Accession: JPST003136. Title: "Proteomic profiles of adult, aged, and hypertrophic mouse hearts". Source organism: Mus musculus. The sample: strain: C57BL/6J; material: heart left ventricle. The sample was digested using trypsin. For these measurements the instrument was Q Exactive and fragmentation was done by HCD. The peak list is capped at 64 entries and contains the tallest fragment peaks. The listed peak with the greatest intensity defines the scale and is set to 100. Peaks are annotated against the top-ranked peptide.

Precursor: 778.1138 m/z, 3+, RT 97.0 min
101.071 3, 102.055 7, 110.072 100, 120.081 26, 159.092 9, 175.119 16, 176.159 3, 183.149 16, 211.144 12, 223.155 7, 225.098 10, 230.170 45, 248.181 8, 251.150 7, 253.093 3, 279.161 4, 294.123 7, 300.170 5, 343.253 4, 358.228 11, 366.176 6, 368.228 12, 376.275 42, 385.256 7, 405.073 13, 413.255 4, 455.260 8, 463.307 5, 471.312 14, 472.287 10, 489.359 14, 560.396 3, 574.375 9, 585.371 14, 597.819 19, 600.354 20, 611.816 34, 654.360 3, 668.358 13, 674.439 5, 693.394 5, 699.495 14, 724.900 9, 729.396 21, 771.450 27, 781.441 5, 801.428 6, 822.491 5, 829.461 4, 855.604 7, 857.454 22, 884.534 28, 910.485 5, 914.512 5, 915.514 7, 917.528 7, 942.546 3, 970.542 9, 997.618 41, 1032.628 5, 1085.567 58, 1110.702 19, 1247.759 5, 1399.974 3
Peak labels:
* 101.071 = imm(Q)
* 102.055 = imm(E)
* 110.072 = imm(H)
* 159.092 = imm(W)
* 175.119 = y1
* 183.149 = int(PI-CO)
* 211.144 = int(PI)
* 223.155 = int(HL-CO)
* 225.098 = int(DH-CO)
* 230.170 = tag ion
* 251.150 = int(HL)
* 253.093 = int(DH)
* 300.170 = int(LW)
* 358.228 = b1
* 366.176 = int(LDH)
* 368.228 = y3-NH3
* 385.256 = y3
* 413.255 = int(LLW)
* 455.260 = y4-NH3
* 471.312 = b2
* 472.287 = y4
* 585.371 = y5
* 600.354 = b3
* 611.816 = b8++
* 668.358 = b9++
* 724.900 = b10++
* 729.396 = b4
* 771.450 = y6
* 781.441 = b11++
* 829.461 = a5
* 857.454 = b5
* 884.534 = y7
* 942.546 = a6
* 970.542 = b6
* 997.618 = y8
* 1085.567 = b7
* 1110.702 = y9
* 1247.759 = y10
Putative peptide: [TMT6plex]-QLEEQLDHLLLWLSPIR
Match confidence: 99%
Modifications: a TMT 6/10/11-plex tag on the N-terminus
Mass error: +1.8 ppm
Bond coverage: 15 of 16
Protein: Dystrophin (Dmd, P11531)
Organism: Mus musculus
Observed mass: 2331.320 Da